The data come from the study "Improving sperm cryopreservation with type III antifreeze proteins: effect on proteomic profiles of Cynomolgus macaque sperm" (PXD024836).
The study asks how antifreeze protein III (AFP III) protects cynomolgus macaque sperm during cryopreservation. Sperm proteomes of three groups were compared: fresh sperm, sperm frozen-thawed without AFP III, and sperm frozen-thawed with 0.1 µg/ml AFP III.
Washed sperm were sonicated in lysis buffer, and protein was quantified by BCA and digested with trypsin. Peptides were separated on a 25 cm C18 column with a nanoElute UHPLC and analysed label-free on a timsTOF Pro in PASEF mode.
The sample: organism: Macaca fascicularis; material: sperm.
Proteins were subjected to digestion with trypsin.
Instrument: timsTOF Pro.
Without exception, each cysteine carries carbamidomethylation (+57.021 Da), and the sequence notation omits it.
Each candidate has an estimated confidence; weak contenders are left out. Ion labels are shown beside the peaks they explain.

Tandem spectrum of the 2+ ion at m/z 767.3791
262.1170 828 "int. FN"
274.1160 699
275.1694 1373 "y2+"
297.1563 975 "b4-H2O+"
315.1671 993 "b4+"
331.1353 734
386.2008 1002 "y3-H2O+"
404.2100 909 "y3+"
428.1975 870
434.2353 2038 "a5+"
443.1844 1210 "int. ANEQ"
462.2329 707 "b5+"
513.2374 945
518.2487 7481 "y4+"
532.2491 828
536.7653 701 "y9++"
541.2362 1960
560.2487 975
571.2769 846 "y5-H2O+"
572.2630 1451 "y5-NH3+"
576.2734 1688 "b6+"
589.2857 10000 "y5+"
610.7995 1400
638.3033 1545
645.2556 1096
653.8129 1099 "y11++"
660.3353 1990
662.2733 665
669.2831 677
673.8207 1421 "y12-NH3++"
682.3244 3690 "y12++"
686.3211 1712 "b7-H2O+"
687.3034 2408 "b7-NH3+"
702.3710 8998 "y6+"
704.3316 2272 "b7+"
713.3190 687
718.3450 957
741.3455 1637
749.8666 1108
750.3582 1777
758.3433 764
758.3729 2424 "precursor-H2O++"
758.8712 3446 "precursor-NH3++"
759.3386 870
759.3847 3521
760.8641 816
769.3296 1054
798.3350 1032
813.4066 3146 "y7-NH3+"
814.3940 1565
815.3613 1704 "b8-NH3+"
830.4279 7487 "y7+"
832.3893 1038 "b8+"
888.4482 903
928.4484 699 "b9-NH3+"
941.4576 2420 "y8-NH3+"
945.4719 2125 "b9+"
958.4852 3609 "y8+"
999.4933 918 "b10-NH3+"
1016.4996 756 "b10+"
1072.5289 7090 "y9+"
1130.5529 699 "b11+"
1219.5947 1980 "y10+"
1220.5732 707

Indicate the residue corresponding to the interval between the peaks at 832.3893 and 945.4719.
The interval measures 113.0826 and matches leucine or isoleucine (L/I), residue mass 113.0841.

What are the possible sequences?
GLGSFNQQLANEQK, probability 0.99

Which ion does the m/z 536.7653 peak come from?
m/z 536.7653 is assigned as y9++, that is, the last 9 residues (NQQLANEQK), charge 2+.

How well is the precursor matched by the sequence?
Compared with the calculated m/z (767.3864), the error amounts to -9.6 ppm.